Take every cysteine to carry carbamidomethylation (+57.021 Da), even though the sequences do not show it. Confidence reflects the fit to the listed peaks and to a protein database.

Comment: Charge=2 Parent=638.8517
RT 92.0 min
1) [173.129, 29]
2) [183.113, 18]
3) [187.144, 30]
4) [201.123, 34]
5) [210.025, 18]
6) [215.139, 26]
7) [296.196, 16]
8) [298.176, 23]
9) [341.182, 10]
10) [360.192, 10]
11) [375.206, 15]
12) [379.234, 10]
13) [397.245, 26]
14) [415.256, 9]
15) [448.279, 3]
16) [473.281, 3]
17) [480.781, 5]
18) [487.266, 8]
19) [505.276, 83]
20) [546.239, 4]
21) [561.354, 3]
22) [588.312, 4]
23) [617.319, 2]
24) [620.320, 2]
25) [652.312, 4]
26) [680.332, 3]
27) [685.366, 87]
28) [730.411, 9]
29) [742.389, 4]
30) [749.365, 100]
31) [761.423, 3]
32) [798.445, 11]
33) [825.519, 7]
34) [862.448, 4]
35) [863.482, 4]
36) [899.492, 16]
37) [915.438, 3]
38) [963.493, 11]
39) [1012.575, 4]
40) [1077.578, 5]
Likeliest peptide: VTITIPM[+15.9949]PFGGK
Chance of being right: 0.99
Elemental formula: C59H97N13O16S
Theoretical neutral mass: 1275.6897 Da
Precursor error: -0.7 ppm
Intensity explained: 77%
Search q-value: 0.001
Neutral mass: 1275.689 Da
Order not shown by the fragments: V1-T2, P8-K12
Annotated peaks:
  173.129 a2
  183.113 b2-H2O
  187.144 TI-CO internal
  201.123 b2
  215.139 TI internal
  296.196 b3-H2O
  397.245 b4-H2O
  415.256 b4
  505.276 y5
  546.239 PM[+15.9949]PFG internal
  588.312 y6-CH4SO
  652.312 y6
  685.366 y7-CH4SO
  749.365 y7
  798.445 y8-CH4SO
  862.448 y8
  899.492 y9-CH4SO
  963.493 y9
  1012.575 y10-CH4SO

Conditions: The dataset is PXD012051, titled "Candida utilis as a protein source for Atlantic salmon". The origin of the sample is Salmo salar. The enzyme used for digestion was trypsin. Mass spectrometer used: Q Exactive.